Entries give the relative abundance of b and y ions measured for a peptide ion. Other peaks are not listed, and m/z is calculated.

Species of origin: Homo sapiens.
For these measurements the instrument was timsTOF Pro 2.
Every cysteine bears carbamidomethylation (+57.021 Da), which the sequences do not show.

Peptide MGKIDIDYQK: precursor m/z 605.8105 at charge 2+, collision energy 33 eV
peak_mz 275.171 | intensity 88 | annotation y2
peak_mz 317.164 | intensity 69 | annotation b3
peak_mz 430.248 | intensity 100 | annotation b4
peak_mz 438.235 | intensity 32 | annotation y3
peak_mz 545.275 | intensity 58 | annotation b5
peak_mz 553.262 | intensity 97 | annotation y4
peak_mz 658.359 | intensity 85 | annotation b6
peak_mz 666.346 | intensity 49 | annotation y5
peak_mz 773.386 | intensity 32 | annotation b7
peak_mz 781.373 | intensity 28 | annotation y6
peak_mz 894.457 | intensity 79 | annotation y7
peak_mz 936.450 | intensity 81 | annotation b8
peak_mz 1022.552 | intensity 32 | annotation y8
peak_mz 1079.573 | intensity 40 | annotation y9

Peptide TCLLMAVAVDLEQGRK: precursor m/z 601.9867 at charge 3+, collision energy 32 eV
peak_mz 658.853 | intensity 47 | annotation y12²⁺
peak_mz 715.395 | intensity 62 | annotation y13²⁺
peak_mz 771.937 | intensity 57 | annotation y14²⁺
peak_mz 851.953 | intensity 100 | annotation y15²⁺

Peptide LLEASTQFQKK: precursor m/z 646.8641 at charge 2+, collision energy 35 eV
peak_mz 356.218 | intensity 100 | annotation b3
peak_mz 403.266 | intensity 40 | annotation y3
peak_mz 427.255 | intensity 75 | annotation b4
peak_mz 514.287 | intensity 90 | annotation b5
peak_mz 550.335 | intensity 85 | annotation y4
peak_mz 678.393 | intensity 14 | annotation y5
peak_mz 779.441 | intensity 33 | annotation y6
peak_mz 866.473 | intensity 40 | annotation y7
peak_mz 937.510 | intensity 90 | annotation y8
peak_mz 1066.553 | intensity 96 | annotation y9
peak_mz 1179.637 | intensity 68 | annotation y10

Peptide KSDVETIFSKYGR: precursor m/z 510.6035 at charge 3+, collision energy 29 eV
peak_mz 232.140 | intensity 7 | annotation y2
peak_mz 305.669 | intensity 52 | annotation y5²⁺
peak_mz 331.161 | intensity 32 | annotation b3
peak_mz 379.203 | intensity 22 | annotation y6²⁺
peak_mz 395.204 | intensity 41 | annotation y3
peak_mz 430.230 | intensity 18 | annotation b4
peak_mz 435.745 | intensity 26 | annotation y7²⁺
peak_mz 504.256 | intensity 7 | annotation b9²⁺
peak_mz 523.299 | intensity 45 | annotation y4
peak_mz 550.790 | intensity 13 | annotation y9²⁺
peak_mz 559.272 | intensity 13 | annotation b5
peak_mz 568.303 | intensity 17 | annotation b10²⁺
peak_mz 600.325 | intensity 49 | annotation y10²⁺
peak_mz 610.331 | intensity 100 | annotation y5
peak_mz 660.320 | intensity 21 | annotation b6
peak_mz 701.354 | intensity 27 | annotation y12²⁺
peak_mz 757.399 | intensity 47 | annotation y6
peak_mz 773.404 | intensity 62 | annotation b7
peak_mz 870.483 | intensity 28 | annotation y7
peak_mz 971.531 | intensity 25 | annotation y8
peak_mz 1100.573 | intensity 20 | annotation y9

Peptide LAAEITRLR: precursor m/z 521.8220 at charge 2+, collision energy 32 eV
peak_mz 185.128 | intensity 93 | annotation b2
peak_mz 256.166 | intensity 76 | annotation b3
peak_mz 288.203 | intensity 52 | annotation y2
peak_mz 385.208 | intensity 100 | annotation b4
peak_mz 545.352 | intensity 91 | annotation y4
peak_mz 658.436 | intensity 80 | annotation y5
peak_mz 755.441 | intensity 52 | annotation b7
peak_mz 787.478 | intensity 50 | annotation y6
peak_mz 858.516 | intensity 46 | annotation y7
peak_mz 868.525 | intensity 37 | annotation b8
peak_mz 929.553 | intensity 46 | annotation y8

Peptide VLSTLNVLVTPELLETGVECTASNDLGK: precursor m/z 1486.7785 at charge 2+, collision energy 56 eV
peak_mz 432.245 | intensity 21 | annotation y4
peak_mz 514.324 | intensity 33 | annotation b5
peak_mz 628.366 | intensity 48 | annotation b6
peak_mz 633.320 | intensity 72 | annotation y6
peak_mz 704.357 | intensity 16 | annotation y7
peak_mz 727.435 | intensity 74 | annotation b7
peak_mz 805.405 | intensity 51 | annotation y8
peak_mz 840.519 | intensity 18 | annotation b8
peak_mz 939.587 | intensity 100 | annotation b9
peak_mz 965.436 | intensity 44 | annotation y9
peak_mz 1040.635 | intensity 39 | annotation b10
peak_mz 1351.616 | intensity 39 | annotation y13
peak_mz 1480.658 | intensity 72 | annotation y14
peak_mz 1593.742 | intensity 39 | annotation y15

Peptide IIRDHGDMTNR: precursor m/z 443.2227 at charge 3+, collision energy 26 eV
peak_mz 289.162 | intensity 25 | annotation y2
peak_mz 390.210 | intensity 100 | annotation y3
peak_mz 404.209 | intensity 57 | annotation b7²⁺
peak_mz 521.250 | intensity 39 | annotation y4
peak_mz 551.246 | intensity 89 | annotation y9²⁺
peak_mz 607.788 | intensity 75 | annotation y10²⁺
peak_mz 635.362 | intensity 48 | annotation b5
peak_mz 636.277 | intensity 91 | annotation y5
peak_mz 693.298 | intensity 82 | annotation y6

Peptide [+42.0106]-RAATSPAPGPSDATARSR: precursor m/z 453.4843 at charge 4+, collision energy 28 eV
peak_mz 349.185 | intensity 28 | annotation b7²⁺
peak_mz 426.222 | intensity 65 | annotation b9²⁺
peak_mz 432.220 | intensity 100 | annotation y8²⁺
peak_mz 518.265 | intensity 46 | annotation b11²⁺
peak_mz 697.339 | intensity 99 | annotation b15²⁺
peak_mz 697.363 | intensity 97 | annotation b7
peak_mz 863.433 | intensity 39 | annotation y8
peak_mz 960.486 | intensity 32 | annotation y9

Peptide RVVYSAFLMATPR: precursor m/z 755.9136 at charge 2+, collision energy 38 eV
peak_mz 272.172 | intensity 43 | annotation y2
peak_mz 355.245 | intensity 61 | annotation b3
peak_mz 373.219 | intensity 59 | annotation y3
peak_mz 444.257 | intensity 24 | annotation y4
peak_mz 518.309 | intensity 100 | annotation b4
peak_mz 575.297 | intensity 22 | annotation y5
peak_mz 676.378 | intensity 76 | annotation b6
peak_mz 688.381 | intensity 50 | annotation y6
peak_mz 823.446 | intensity 67 | annotation b7
peak_mz 835.449 | intensity 72 | annotation y7
peak_mz 906.487 | intensity 67 | annotation y8
peak_mz 936.530 | intensity 57 | annotation b8
peak_mz 993.519 | intensity 80 | annotation y9
peak_mz 1067.571 | intensity 63 | annotation b9
peak_mz 1138.608 | intensity 72 | annotation b10
peak_mz 1156.582 | intensity 43 | annotation y10
peak_mz 1239.655 | intensity 26 | annotation b11
peak_mz 1255.650 | intensity 43 | annotation y11

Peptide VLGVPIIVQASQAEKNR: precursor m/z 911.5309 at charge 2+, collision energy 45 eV
peak_mz 213.160 | intensity 14 | annotation b2
peak_mz 270.181 | intensity 72 | annotation b3
peak_mz 289.162 | intensity 45 | annotation y2
peak_mz 369.250 | intensity 89 | annotation b4
peak_mz 417.257 | intensity 100 | annotation y3
peak_mz 466.302 | intensity 58 | annotation b5
peak_mz 546.299 | intensity 50 | annotation y4
peak_mz 579.386 | intensity 95 | annotation b6
peak_mz 617.337 | intensity 14 | annotation y5
peak_mz 692.471 | intensity 30 | annotation b7
peak_mz 745.395 | intensity 32 | annotation y6
peak_mz 791.539 | intensity 74 | annotation b8
peak_mz 832.427 | intensity 30 | annotation y7
peak_mz 903.464 | intensity 15 | annotation y8
peak_mz 1031.523 | intensity 57 | annotation y9
peak_mz 1130.591 | intensity 47 | annotation y10
peak_mz 1243.675 | intensity 57 | annotation y11
peak_mz 1356.759 | intensity 32 | annotation y12
peak_mz 1453.812 | intensity 45 | annotation y13
peak_mz 1647.943 | intensity 18 | annotation b16

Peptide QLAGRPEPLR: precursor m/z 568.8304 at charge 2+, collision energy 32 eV
peak_mz 242.150 | intensity 65 | annotation b2
peak_mz 385.256 | intensity 80 | annotation y3
peak_mz 526.310 | intensity 37 | annotation b5
peak_mz 611.351 | intensity 100 | annotation y5
peak_mz 752.405 | intensity 93 | annotation b7
peak_mz 824.474 | intensity 18 | annotation y7
peak_mz 962.542 | intensity 37 | annotation b9

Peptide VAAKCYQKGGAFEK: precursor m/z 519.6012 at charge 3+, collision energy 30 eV
peak_mz 242.150 | intensity 37 | annotation b3
peak_mz 503.761 | intensity 38 | annotation b9²⁺
peak_mz 514.264 | intensity 26 | annotation y9²⁺
peak_mz 530.276 | intensity 40 | annotation b5
peak_mz 532.271 | intensity 29 | annotation b10²⁺
peak_mz 594.279 | intensity 100 | annotation y10²⁺
peak_mz 608.304 | intensity 23 | annotation y6
peak_mz 641.324 | intensity 11 | annotation b12²⁺
peak_mz 658.327 | intensity 43 | annotation y11²⁺
peak_mz 693.845 | intensity 28 | annotation y12²⁺

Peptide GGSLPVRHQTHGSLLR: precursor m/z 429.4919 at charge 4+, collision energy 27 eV
peak_mz 288.203 | intensity 57 | annotation y2
peak_mz 341.703 | intensity 41 | annotation y6²⁺
peak_mz 392.227 | intensity 51 | annotation y7²⁺
peak_mz 401.287 | intensity 31 | annotation y3
peak_mz 456.257 | intensity 50 | annotation y8²⁺
peak_mz 488.319 | intensity 67 | annotation y4
peak_mz 524.786 | intensity 32 | annotation y9²⁺
peak_mz 545.341 | intensity 100 | annotation y5
peak_mz 585.810 | intensity 74 | annotation b11²⁺
peak_mz 602.837 | intensity 30 | annotation y10²⁺
peak_mz 614.321 | intensity 20 | annotation b12²⁺
peak_mz 652.371 | intensity 31 | annotation y11²⁺
peak_mz 682.399 | intensity 28 | annotation y6
peak_mz 700.897 | intensity 50 | annotation y12²⁺
peak_mz 783.447 | intensity 18 | annotation y7
peak_mz 829.466 | intensity 39 | annotation y15²⁺
peak_mz 911.506 | intensity 17 | annotation y8
peak_mz 1048.565 | intensity 7 | annotation y9

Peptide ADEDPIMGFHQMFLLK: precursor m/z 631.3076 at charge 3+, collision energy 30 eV
peak_mz 260.197 | intensity 15 | annotation y2
peak_mz 316.114 | intensity 36 | annotation b3
peak_mz 373.281 | intensity 41 | annotation y3
peak_mz 431.141 | intensity 100 | annotation b4
peak_mz 458.757 | intensity 86 | annotation y7²⁺
peak_mz 520.349 | intensity 81 | annotation y4
peak_mz 560.802 | intensity 52 | annotation y9²⁺
peak_mz 626.323 | intensity 30 | annotation y10²⁺
peak_mz 641.278 | intensity 45 | annotation b6
peak_mz 651.390 | intensity 27 | annotation y5
peak_mz 682.865 | intensity 54 | annotation y11²⁺
peak_mz 731.391 | intensity 65 | annotation y12²⁺
peak_mz 779.448 | intensity 41 | annotation y6
peak_mz 788.904 | intensity 12 | annotation y13²⁺
peak_mz 1120.597 | intensity 29 | annotation y9
peak_mz 1251.638 | intensity 14 | annotation y10
peak_mz 1461.775 | intensity 39 | annotation y12